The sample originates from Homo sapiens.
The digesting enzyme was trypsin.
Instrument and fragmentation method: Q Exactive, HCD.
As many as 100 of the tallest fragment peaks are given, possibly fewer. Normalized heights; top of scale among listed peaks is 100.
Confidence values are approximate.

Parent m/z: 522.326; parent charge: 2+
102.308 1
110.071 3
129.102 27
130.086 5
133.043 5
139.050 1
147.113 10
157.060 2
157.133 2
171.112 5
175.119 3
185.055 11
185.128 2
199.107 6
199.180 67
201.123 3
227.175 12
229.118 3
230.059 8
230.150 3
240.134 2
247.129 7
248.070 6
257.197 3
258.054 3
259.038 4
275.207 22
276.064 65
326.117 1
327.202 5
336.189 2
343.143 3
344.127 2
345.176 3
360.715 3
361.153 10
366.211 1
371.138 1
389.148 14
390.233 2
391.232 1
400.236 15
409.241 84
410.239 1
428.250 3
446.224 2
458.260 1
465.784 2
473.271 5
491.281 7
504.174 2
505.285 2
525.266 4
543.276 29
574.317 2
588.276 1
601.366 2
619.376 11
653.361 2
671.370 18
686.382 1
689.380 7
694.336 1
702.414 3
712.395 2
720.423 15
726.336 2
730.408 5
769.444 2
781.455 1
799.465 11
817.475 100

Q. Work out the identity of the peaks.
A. 817.48 -> y_7 | 409.24 -> y_7++ | 199.18 -> a_2 | 543.28 -> internal PTKTD | 129.10 -> y_1-H2O | 275.21 -> y_2 | 671.37 -> internal PTKTDK | 720.42 -> y_6 | 400.24 -> y_7-H2O++ | 227.18 -> b_2 | 799.47 -> y_7-H2O | 619.38 -> y_5 | 147.11 -> y_1 | 491.28 -> y_4 | 199.11 -> internal PT | 130.09 -> y_1-NH3 | 327.20 -> internal PTK | 171.11 -> internal PT-CO | 473.27 -> y_4-H2O | 702.41 -> y_6-H2O | 428.25 -> internal PTKT | 257.20 -> y_2-H2O | 345.18 -> internal KTD | 360.72 -> y_6++ | 230.15 -> internal TK | 465.78 -> y_8++ | 601.37 -> y_5-H2O | 390.23 -> y_3 | 769.44 -> b_7 | 446.22 -> internal TKTD

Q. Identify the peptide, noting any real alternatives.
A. LIPTKTDKK (99%)

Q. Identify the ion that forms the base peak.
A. mz=817.475; ion=y_7; description=the last 7 residues (PTKTDKK), charge 1+

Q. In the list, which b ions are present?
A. b2 and b7.